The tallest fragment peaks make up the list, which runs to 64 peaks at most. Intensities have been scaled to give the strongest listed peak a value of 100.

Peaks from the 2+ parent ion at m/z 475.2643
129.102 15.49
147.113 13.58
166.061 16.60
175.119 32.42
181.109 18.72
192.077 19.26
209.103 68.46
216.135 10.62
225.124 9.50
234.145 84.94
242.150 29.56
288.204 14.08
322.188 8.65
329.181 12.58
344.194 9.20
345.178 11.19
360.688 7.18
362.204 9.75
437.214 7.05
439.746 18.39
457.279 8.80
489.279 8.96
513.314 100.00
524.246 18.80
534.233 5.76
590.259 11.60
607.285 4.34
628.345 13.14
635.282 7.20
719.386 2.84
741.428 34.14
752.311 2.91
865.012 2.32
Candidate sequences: {"AHLDPQLR": "99%"}
PTMs: none | Elemental formula: C41H68N14O12 | Error: -0.1 ppm | Share of listed intensity explained: 54% | Neutral mass: 948.514 Da | Residues whose order the peaks leave open: P5-Q6
Marked peaks: 513.31 [y4], 209.10 [b2], 741.43 [y6], 175.12 [y1], 242.15 [int(QL)], 181.11 [a2], 439.75 [y7++], 288.20 [y2], 628.35 [y5], 322.19 [b3], 437.21 [b4]

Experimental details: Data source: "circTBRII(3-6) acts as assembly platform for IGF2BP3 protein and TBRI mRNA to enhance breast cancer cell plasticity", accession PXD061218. Derived from Homo sapiens. Experimental condition: strain: MDA-MB-231; material: cell lysate; extract: RNA pull-down with biotinylated antisense probe, on-bead tryptic digest. The proteins were cleaved with trypsin. Fragmentation: HCD; instrument: Orbitrap Exploris 480.